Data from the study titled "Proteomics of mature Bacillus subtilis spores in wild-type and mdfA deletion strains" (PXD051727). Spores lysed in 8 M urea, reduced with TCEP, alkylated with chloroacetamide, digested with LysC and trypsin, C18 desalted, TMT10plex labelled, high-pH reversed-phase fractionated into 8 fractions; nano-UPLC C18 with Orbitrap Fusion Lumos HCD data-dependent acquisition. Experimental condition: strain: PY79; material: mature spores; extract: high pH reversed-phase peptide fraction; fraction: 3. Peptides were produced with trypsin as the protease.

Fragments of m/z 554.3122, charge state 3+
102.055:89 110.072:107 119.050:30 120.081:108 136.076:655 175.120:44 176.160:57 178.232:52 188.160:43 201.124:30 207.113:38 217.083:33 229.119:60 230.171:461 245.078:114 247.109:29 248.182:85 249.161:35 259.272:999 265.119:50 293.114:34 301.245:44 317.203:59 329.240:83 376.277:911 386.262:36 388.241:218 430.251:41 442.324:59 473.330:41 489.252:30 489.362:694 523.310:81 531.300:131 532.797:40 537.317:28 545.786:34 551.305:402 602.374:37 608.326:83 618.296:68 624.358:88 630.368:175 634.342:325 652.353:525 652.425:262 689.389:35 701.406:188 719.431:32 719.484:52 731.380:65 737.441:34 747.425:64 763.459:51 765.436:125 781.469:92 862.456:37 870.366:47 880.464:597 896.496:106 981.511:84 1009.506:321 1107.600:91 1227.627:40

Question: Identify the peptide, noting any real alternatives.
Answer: (+229.16)-SAYTLDEYLK(+229.16) (confidence 99%)

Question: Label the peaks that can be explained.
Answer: 376.277 y1 | 489.362 y2 | 652.425 y3 | 781.469 y4 | 896.496 y5 | 317.203 b1 | 388.241 b2 | 551.305 b3 | 652.353 b4 | 765.436 b5 | 880.464 b6 | 1009.506 b7 | 763.459 y4-H2O | 634.342 b4-H2O | 747.425 b5-H2O | 862.456 b6-H2O | 523.310 a3 | 624.358 a4 | 737.441 a5 | 981.511 a7 | 201.124 LD-CO internal | 217.083 DE-CO internal | 229.119 LD internal | 245.078 DE internal | 247.109 YT-H2O internal | 265.119 YT internal | 293.114 EY internal | 102.055 immonium E | 136.076 immonium Y | 230.171 tag ion